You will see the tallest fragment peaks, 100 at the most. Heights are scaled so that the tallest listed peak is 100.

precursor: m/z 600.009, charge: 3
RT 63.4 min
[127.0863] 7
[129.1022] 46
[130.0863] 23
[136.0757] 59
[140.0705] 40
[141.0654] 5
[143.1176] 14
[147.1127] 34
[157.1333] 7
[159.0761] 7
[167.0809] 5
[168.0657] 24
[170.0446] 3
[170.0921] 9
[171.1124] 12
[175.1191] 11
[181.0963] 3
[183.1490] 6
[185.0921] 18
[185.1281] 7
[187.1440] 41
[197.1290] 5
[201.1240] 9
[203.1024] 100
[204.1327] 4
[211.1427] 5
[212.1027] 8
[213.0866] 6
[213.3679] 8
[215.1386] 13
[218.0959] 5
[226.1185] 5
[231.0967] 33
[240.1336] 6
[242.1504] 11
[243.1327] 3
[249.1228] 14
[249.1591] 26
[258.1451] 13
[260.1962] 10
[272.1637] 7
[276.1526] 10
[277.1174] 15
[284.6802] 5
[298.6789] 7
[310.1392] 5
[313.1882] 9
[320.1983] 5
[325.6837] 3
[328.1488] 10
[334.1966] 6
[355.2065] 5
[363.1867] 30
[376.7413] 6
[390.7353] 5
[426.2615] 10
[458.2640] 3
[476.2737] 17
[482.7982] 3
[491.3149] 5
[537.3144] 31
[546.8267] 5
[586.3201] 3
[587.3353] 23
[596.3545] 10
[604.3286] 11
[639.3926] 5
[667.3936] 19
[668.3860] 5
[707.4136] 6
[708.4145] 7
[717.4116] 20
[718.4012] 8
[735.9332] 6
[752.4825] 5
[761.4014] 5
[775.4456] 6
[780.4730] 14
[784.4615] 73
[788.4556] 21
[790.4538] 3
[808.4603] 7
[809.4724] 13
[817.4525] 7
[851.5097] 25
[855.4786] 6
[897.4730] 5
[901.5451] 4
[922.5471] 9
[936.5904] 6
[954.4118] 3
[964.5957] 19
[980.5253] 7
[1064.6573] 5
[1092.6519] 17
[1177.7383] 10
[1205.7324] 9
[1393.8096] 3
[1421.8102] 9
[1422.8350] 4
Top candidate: TEPTRLQALALQLSEK
Confidence in the match: very high
Calculated mass: 1796.9996 Da
Intensity explained: 39%
Source protein: Eukaryotic translation initiation factor 3 subunit C (DPMN_006469, A0A9D4MRZ6)
Residues: 850-865
Taxon: Dreissena polymorpha
Stretches of unproven order: T1-E2, T4-A8
Peaks accounted for: 203.10 is a_2, 784.46 is y_14^2, 129.10 is y_1-H2O, 147.11 is y_1, 231.10 is b_2, 363.19 is y_3, 130.09 is y_1-NH3, 788.46 is y_7, 717.41 is y_6, 476.27 is y_4, 258.15 is y_2-H2O, 604.33 is y_5, 328.15 is b_3, 596.35 is int PTRLQ, 276.15 is y_2, 313.19 is int LQA, 817.45 is b_15-H2O^2, 775.45 is y_14-H2O^2, 735.93 is y_13^2, 213.09 is b_2-H2O, 355.21 is int PTR, 897.47 is b_8, 310.14 is b_3-H2O, 586.32 is y_5-H2O, 458.26 is y_4-H2O

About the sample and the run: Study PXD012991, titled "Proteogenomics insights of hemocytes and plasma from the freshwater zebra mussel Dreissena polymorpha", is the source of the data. This one is from Dreissena polymorpha. The digest was prepared with trypsin. Tandem mass spectra were obtained on Q Exactive.